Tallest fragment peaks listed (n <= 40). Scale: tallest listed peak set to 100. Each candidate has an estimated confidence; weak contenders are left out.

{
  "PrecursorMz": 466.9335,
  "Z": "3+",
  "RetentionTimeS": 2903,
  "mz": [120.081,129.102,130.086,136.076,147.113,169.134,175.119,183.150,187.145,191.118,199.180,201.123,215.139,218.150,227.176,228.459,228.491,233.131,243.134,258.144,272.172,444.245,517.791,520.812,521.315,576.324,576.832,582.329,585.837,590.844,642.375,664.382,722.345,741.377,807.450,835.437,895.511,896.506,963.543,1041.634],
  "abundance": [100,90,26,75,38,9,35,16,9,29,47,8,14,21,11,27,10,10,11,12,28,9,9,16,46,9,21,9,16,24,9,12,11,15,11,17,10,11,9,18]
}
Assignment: AFSRFPSFLKAK
Match confidence: 0.90
Modified residues: none
Formula: C68H103N17O15
Precursor error: -2.3 ppm
Matched intensity: 39%
Bond coverage: 4 of 11
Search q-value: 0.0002
From protein: RNA-binding protein 42 (RBM42, Q9BTD8)
Protein positions: 400-411
Protein's organism: Homo sapiens
Measured neutral mass: 1397.779 Da
Order not shown by the fragments: S3-K10
Fragment matches: 120.081 = Imm-F, 129.102 = y1-H2O, 130.086 = y1-NH3, 147.113 = y1, 191.118 = a2, 201.123 = y2-NH3, 218.150 = y2, 582.329 = b10-H2O++, 590.844 = y10++, 664.382 = y11++

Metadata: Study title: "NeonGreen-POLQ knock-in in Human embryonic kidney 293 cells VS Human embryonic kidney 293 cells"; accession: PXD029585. Source species: Homo sapiens. Conditions of this sample: strain: HEK-293T; material: nuclear extract; extract: mNeonGreen-Trap immunoprecipitation. Proteins were cut into peptides with trypsin. Setup: Orbitrap Exploris 480, HCD.